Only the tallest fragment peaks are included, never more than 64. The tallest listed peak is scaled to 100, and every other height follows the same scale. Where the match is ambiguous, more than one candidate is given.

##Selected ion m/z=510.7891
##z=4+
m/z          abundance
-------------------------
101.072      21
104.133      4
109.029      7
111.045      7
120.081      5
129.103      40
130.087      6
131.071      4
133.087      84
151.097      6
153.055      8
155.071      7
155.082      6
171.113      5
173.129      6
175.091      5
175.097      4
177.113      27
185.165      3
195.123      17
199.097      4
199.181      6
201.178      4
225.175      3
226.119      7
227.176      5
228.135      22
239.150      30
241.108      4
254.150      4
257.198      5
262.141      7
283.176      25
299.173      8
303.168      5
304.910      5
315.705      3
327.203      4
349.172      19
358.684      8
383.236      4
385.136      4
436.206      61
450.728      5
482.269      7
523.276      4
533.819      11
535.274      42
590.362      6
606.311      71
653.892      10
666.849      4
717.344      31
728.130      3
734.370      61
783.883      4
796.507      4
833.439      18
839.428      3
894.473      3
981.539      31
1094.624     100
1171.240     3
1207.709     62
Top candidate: KKPAGPSVSELIVQAVSSS(fo)K (prob. 0.85) / KKPAGPSVSELIVQAVSS(fo)SK (prob. 0.05)
The fragments leave the site open.
Elemental formula: C89H154N24O30
Calculated monoisotopic mass: 2039.1263 Da
Precursor mass error: +0.5 ppm
Backbone bonds with an ion: 11 of 19
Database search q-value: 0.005
From protein: Histone H1.1 (H1-1, P43275)
Location: 35-54
Observed mass: 2039.127 Da
Order not fixed by the main ion series: P3-V8, S9-E10, S19-K20
Fragment annotation for the first candidate: 262.141 -> y2 +S(fo)K, 349.172 -> y3 +S, 175.091 -> y3++, 436.206 -> y4 +S, 535.274 -> y5 +V, 606.311 -> y6 +A, 734.370 -> y7 +Q, 833.439 -> y8 +V, 257.198 -> b2 +KK, 129.103 -> b2++, 383.236 -> b8++, 981.539 -> b10 +SE, 1094.624 -> b11 +L, 1207.709 -> b12 +I, 653.892 -> b13++ +V, 130.087 -> y1-NH3, 717.344 -> y7-NH3, 358.684 -> y7-H2O++, 482.269 -> b10-H2O++, 155.082 -> GP internal, 171.113 -> AV internal, 199.181 -> LI-CO internal, 226.119 -> PAG internal, 227.176 -> LI internal, 228.135 -> VQ internal, 299.173 -> VQA internal, 101.072 -> imm Q

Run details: The analysed material came from Mus musculus. Digestion: trypsin. The peptides were measured on Q Exactive HF. Fragment m/z values are singly charged equivalents where a charge could be assigned, and as recorded otherwise.